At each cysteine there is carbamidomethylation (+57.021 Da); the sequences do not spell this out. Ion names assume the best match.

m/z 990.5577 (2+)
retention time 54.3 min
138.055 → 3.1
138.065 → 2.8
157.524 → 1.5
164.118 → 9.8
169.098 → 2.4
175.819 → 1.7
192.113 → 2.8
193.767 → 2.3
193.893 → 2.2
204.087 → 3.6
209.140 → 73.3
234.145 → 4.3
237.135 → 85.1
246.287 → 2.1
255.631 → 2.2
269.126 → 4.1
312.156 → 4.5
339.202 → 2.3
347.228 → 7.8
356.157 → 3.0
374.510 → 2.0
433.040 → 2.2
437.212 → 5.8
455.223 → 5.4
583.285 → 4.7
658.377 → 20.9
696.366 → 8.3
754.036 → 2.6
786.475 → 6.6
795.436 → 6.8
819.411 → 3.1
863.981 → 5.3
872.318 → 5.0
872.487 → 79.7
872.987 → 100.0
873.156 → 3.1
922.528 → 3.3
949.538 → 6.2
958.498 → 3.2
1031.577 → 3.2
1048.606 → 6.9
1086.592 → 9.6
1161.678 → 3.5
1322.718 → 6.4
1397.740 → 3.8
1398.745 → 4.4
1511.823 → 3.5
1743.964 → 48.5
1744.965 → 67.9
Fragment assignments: 209.140: a2, 234.145: y2, 237.135: b2, 269.126: PGGG internal, 312.156: PVD internal, 347.228: y3, 356.157: PGGGS internal, 455.223: PGGGSV internal, 658.377: y6, 786.475: y7, 819.411: b9, 863.981: y17-NH3^2, 872.487: y17^2, 872.987: y17^2 isotope, 949.538: y8, 1031.577: b11, 1048.606: y9, 1161.678: y10, 1322.718: b13, 1743.964: y17, 1744.965: y17 isotope
Top candidate: HVPGGGSVQIVYKPVDLSK
Confidence: 0.99
Not ruled out: none
Modified residues: none; Formula: C90H146N24O26; Calculated monoisotopic mass: 1979.0840 Da; Matched intensity: 84%; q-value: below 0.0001; Source protein: Microtubule-associated protein tau (Mapt, P10637); Position in protein: 591-609; Organism: Mus musculus; Neutral mass: 1979.101 Da; Residues the ladder does not order: H1-V2, P3-Q9, P14-D16, S18-K19

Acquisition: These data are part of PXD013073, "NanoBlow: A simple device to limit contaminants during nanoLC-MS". In terms of species, the sample is from Mus musculus. Digested with trypsin. Spectra from Q Exactive, fragmentation method HCD.